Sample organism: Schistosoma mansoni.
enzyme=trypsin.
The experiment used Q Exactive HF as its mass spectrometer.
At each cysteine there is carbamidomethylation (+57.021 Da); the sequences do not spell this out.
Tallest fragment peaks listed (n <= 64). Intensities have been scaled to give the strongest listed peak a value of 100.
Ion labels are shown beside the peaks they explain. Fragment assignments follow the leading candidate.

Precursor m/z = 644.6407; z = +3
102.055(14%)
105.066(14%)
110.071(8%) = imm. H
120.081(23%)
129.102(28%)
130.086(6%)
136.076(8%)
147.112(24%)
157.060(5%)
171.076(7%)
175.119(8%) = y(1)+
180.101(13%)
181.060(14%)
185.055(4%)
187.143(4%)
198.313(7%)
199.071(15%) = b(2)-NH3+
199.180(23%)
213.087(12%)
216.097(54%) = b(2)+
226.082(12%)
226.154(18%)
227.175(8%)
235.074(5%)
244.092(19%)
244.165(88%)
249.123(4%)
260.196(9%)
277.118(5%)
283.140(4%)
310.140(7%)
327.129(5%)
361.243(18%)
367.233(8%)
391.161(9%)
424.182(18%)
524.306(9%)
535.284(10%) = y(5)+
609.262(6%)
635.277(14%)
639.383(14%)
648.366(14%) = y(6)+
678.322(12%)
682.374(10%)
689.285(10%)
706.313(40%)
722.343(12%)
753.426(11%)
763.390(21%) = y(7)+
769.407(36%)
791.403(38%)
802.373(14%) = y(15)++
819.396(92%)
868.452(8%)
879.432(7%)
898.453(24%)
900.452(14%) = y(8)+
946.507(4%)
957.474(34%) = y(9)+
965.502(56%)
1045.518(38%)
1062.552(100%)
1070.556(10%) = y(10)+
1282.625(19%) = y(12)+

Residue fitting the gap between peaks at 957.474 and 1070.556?
Observed difference: 113.082. Matching residue: leucine or isoleucine (L/I). Residue mass: 113.084.

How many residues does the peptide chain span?
18 amino acid residues.

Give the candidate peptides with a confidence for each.
SQLM[+15.9949]SSPDLGHDLSSVSR, 0.99
Probably mixed in: NEFESSAYTLK/2 at m/z 644.81, with 147.112 is y(1)+, 244.092 is b(2)+, 260.196 is y(2)+, 361.243 is y(3)+, 391.161 is b(3)+, 524.306 is y(4)+, 682.374 is y(6)+, 769.407 is y(7)+, 898.453 is y(8)+, 1045.518 is y(9)+